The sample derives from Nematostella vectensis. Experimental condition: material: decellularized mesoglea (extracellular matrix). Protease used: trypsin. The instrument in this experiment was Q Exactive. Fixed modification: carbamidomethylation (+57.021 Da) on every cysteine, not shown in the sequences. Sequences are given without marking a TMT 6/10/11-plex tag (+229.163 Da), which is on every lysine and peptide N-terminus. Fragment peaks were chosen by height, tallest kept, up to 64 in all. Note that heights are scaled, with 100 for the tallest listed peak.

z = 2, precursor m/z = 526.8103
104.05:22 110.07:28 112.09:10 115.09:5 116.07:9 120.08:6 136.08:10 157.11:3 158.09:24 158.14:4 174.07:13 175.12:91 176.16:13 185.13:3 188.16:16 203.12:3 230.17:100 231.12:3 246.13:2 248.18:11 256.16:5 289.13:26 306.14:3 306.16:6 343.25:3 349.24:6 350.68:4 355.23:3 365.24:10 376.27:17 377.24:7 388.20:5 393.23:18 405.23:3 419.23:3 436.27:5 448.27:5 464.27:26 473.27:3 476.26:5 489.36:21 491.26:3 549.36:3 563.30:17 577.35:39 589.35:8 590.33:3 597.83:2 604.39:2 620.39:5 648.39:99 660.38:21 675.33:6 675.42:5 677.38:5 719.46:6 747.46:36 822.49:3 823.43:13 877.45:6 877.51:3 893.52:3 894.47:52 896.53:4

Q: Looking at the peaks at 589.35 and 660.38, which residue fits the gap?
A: The interval measures 71.03 and matches alanine (A), residue mass 71.04.

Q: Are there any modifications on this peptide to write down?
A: Modifications to report: none.

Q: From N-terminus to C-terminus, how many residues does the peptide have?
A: 7 residues in total.

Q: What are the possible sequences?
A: YALAVMR [confident]

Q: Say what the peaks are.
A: imm(M) 104.05 | imm(R-NH3) 112.09 | imm(Y) 136.08 | y1-H2O 157.11 | y1-NH3 158.09 | y1 175.12 | AL internal 185.13 | VM-CO internal 203.12 | intact tag 230.17 | VM internal 231.12 | ALA internal 256.16 | y2-NH3 289.13 | y2 306.16 | ALAV internal 355.23 | a1 365.24 | y3-NH3 388.20 | b1 393.23 | y3 405.23 | a2 436.27 | b2 464.27 | y4 476.26 | a3 549.36 | b3 577.35 | y5 589.35 | a4 620.39 | b4 648.39 | y6 660.38 | a5 719.46 | b5 747.46

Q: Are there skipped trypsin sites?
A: The peptide contains none.

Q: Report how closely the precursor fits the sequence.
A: The computed m/z is 526.8098; the error is therefore +0.9 ppm.

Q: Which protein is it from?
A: Uncharacterized protein (NEMVEDRAFT_v1g239375, A7RMI3), residues 419 to 425.

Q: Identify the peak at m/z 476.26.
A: The peak at m/z 476.26 is the ion y4, which here means the last 4 residues (AVMR), charge 1+.